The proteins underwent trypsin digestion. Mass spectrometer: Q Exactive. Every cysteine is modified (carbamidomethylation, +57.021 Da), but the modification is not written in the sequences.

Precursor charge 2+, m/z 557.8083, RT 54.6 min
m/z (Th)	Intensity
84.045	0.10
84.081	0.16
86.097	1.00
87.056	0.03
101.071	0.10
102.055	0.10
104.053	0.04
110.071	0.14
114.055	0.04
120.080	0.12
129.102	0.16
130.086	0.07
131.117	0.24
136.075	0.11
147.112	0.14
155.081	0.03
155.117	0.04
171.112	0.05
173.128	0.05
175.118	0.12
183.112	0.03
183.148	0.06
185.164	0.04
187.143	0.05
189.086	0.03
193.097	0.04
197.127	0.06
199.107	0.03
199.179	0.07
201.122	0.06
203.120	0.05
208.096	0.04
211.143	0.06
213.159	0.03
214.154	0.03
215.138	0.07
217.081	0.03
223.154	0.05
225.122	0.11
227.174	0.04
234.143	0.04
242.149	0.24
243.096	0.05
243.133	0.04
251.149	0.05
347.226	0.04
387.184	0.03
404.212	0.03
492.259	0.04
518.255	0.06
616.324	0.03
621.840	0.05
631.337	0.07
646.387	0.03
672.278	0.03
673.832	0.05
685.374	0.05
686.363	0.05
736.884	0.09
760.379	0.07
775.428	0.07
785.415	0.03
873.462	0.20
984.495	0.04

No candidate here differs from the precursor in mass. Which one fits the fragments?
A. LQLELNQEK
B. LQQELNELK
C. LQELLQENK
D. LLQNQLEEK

Choose A, LQLELNQEK.

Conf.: 99%
Labelled peaks:
| m/z | ion |
|---|---|
| 147.112 | y1 |
| 404.212 | y3 |
| 518.255 | y4 |
| 631.337 | y5 |
| 760.379 | y6 |
| 873.462 | y7 |
| 242.149 | b2 |
| 129.102 | y1-H2O |
| 130.086 | y1-NH3 |
| 387.184 | y3-NH3 |
| 984.495 | y8-NH3 |
| 492.259 | y8-H2O²⁺ |
| 225.122 | b2-NH3 |
| 214.154 | a2 |
| 215.138 | internal LE-CO |
| 243.133 | internal LE |
| 84.045 | imm. E-H2O |
| 84.081 | imm. K-NH3 |
| 86.097 | imm. L/I |
| 87.056 | imm. N |
| 101.071 | imm. Q |
| 102.055 | imm. E |